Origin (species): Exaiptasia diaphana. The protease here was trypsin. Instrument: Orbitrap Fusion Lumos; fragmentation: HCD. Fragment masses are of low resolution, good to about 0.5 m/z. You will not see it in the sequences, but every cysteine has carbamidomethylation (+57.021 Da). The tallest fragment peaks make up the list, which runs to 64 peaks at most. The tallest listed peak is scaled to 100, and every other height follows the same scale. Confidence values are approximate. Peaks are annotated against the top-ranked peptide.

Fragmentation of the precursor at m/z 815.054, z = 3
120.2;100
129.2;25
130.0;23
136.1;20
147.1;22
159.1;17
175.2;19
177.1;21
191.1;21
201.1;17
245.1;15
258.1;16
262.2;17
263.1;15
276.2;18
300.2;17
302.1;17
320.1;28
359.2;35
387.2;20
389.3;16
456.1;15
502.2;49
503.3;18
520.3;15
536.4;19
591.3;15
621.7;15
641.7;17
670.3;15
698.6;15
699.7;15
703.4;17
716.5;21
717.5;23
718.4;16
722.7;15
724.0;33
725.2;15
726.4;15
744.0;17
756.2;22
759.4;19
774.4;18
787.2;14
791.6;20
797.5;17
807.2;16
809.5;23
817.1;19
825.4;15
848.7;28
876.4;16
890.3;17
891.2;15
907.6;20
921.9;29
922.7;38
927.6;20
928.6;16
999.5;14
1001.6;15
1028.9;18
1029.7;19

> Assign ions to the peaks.
120.2 (F immonium), 502.2 (b5), 359.2 (a4), 848.7 (y14^2), 129.2 (y1-H2O), 756.2 (y12^2), 147.1 (y1), 387.2 (b4), 791.6 (y13^2), 907.6 (y7), 536.4 (y4), 276.2 (y2), 503.3 (b5 iso1), 389.3 (y3), 699.7 (y11^2)

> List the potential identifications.
[-17.0265]-QAGFDVFNALDLM[+15.9949]DNKEFLEK (confidence 0.99)

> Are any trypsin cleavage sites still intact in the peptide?
Cleavage was missed after K16, for a total of 1.

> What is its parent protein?
Glycylpeptide N-tetradecanoyltransferase (A0A913YAK1), residues 442 to 462.